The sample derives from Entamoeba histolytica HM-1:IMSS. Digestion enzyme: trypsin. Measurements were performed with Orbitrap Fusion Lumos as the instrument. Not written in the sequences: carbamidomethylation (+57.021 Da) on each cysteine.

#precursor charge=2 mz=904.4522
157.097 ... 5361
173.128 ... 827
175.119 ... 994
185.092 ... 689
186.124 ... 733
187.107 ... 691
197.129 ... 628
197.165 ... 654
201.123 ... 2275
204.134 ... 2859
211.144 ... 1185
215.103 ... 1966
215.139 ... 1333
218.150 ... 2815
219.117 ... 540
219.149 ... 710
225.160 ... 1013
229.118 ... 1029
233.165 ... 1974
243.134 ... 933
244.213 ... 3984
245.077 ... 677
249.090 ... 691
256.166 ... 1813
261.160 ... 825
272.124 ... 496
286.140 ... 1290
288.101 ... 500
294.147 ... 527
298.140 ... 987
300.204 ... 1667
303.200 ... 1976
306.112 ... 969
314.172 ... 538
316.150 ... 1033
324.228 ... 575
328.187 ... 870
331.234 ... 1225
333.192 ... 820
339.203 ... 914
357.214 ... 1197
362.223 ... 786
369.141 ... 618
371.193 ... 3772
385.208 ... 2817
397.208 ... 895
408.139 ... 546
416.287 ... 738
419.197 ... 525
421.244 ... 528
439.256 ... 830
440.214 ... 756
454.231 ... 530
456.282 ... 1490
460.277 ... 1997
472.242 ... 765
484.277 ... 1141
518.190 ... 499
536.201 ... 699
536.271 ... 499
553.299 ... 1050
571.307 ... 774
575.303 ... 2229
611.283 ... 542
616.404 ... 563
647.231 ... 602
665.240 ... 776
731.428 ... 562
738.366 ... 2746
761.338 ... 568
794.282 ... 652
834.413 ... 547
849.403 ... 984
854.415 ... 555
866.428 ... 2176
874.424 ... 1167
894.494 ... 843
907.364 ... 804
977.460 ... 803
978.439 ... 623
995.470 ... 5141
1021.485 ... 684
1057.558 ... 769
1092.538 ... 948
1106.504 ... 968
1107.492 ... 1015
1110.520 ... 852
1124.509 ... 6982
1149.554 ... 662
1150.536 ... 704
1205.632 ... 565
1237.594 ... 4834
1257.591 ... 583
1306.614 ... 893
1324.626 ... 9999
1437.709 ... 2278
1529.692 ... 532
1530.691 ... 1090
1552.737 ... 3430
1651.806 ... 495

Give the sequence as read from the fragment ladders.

Taking the precursor at m/z 904.4522 with its charge of 2+, we get a neutral mass of 1806.890 Da.

y series, reading in from the C-terminus, initial value water plus a proton (19.018):
y2 218.150: +199.132 = a mass that would fit A + K
y3 331.234: +113.084 = L/I
y4 460.277: +129.043 = E
y5 575.303: +115.026 = D
y6 738.366: +163.063 = Y
y7 866.428: +128.062 = Q
y8 995.470: +129.042 = E
y9 1124.509: +129.039 = E
y10 1237.594: +113.085 = L/I
y11 1324.626: +87.032 = S
y12 1437.709: +113.083 = L/I
y13 1552.737: +115.028 = D
y14 1651.806: +99.069 = V
What remains between the final y ion and the whole peptide (MH+)? 156.09 = a mass that would fit R, or G + V

The b ladder begins at 1.007 (a proton) and is read from the N-terminus:
b 157.097: +156.090 = a mass that would fit R, or G + V
b 256.166: +99.069 = V
b 371.193: +115.027 = D
b 484.277: +113.084 = L/I
b 571.307: +87.030 = S

Combined: [156.090]VDLSLEEQYDEL[199.132]. These steps give only the mass of each gap. Read L as L or I.

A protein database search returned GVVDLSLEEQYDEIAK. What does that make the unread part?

156.090 = GV (calculated 156.090)
199.132 = AK (calculated 199.132)
The whole peptide comes to 1806.889 Da, against 1806.890 measured.

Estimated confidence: 99%
Peak annotations: 1324.63 is y11, 1124.51 is y9, 157.10 is b2, 995.47 is y8, 1237.59 is y10, 371.19 is b4, 1552.74 is y13, 218.15 is y2, 738.37 is y6, 1437.71 is y12, 201.12 is y2-NH3, 575.30 is y5, 866.43 is y7, 460.28 is y4, 215.10 is internal VD, 256.17 is b3, 456.28 is a5, 215.14 is internal LE-CO, 331.23 is y3, 484.28 is b5, 553.30 is b6-H2O, 316.15 is internal DLS, 229.12 is internal DL, 1107.49 is y9-NH3, 298.14 is internal DLS-H2O, 849.40 is y7-NH3, 1106.50 is y9-H2O, 243.13 is internal LE, 1306.61 is y11-H2O, 328.19 is internal VDL, 977.46 is y8-H2O, 571.31 is b6, 536.20 is internal EQYD, 187.11 is internal VD-CO, 245.08 is internal DE, 978.44 is y8-NH3, 408.14 is internal YDE, 314.17 is internal VVD, 1651.81 is y14